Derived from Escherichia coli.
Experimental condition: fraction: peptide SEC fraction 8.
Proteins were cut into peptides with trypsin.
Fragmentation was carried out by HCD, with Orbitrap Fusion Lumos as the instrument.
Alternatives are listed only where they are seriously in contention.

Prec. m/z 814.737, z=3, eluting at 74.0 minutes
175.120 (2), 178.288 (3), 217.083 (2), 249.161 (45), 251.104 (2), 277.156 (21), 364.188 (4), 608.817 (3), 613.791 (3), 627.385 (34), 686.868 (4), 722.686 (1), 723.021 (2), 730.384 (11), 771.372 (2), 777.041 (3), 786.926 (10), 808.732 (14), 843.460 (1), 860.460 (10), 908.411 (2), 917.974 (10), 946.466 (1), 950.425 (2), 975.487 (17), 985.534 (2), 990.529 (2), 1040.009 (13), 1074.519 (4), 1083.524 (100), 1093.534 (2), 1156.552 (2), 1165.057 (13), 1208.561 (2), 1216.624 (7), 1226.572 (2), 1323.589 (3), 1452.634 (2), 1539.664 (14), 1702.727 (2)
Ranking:
1) LYSEDDFLSRPEFTDPEILR (confidence 0.99)
Modified residues: none | Intensity explained: 92% | Cleavages seen: 14 of 19 | Protein's organism: Escherichia coli | Neutral mass: 2441.189 Da | Order not fixed by the main ion series: P11-E12, T14-D15, P16-L19
Fragment assignments:
mz,ion
175.120,y1
217.083,int SE
249.161,a2
251.104,int YS
277.156,b2
364.188,b3
608.817,y10(2+)
613.791,b10(2+)
627.385,y5
686.868,y11(2+)
722.686,y18(3+)
723.021,y18(3+) isotope
730.384,y12(2+)
777.041,y19(3+)
786.926,y13(2+)
808.732,precursor-18(3+)
843.460,y7
860.460,y14(2+)
908.411,b15(2+)
917.974,y15(2+)
975.487,y16(2+)
990.529,y8
1040.009,y17(2+)
1074.519,y18-18(2+)
1083.524,y18(2+)
1156.552,y19-17(2+)
1165.057,y19(2+)
1208.561,b10-18
1216.624,y10
1226.572,b10